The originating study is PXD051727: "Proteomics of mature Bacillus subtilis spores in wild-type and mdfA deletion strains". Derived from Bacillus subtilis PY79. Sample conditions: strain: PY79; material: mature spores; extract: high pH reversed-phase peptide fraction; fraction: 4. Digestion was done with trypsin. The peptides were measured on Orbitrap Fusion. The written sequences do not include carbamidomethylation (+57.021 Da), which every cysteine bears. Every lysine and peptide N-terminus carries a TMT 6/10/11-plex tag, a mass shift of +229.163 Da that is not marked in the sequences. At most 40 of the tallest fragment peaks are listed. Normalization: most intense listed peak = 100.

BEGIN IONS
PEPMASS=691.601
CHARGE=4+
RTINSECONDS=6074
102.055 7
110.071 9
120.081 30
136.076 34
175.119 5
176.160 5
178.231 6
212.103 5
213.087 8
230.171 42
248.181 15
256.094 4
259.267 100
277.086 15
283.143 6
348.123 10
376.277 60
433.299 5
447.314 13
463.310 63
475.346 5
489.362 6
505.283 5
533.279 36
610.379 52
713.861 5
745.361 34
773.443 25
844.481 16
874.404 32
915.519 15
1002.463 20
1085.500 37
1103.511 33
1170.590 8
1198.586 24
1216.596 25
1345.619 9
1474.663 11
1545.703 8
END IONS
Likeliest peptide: SSEPDEQTIM(+15.99)EAATIAAYFSK, probability 0.99
Modifications: oxidation on M10
Molecular formula: C115[13C]8H193N25[15N]2O42S
Calculated monoisotopic mass: 2762.3726 Da
Explained intensity: 77%
Bond coverage: 12 of 20
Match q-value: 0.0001
From protein: Rqc2 homolog RqcH (rqcH, O34693)
Position in protein: 499-519
Precursor neutral mass: 2762.375 Da
Order not fixed by the main ion series: S1-E3, P4-D5, M10-I15
Peaks accounted for: Imm-E 102.06; Imm-F 120.08; Imm-Y 136.08; int PD 213.09; intact tag 230.17; int M(+15.99)E 277.09; int M(+15.99)EA 348.12; y1 376.28; y2 463.31; a3 505.28; b3 533.28; y3 610.38; b5 745.36; y4 773.44; y5 844.48; b6 874.40; y6 915.52; b7 1002.46; b8-H2O 1085.50; b8 1103.51; b9-H2O 1198.59; b9 1216.60; b10-H2O 1345.62; b11-H2O 1474.66; b12-H2O 1545.70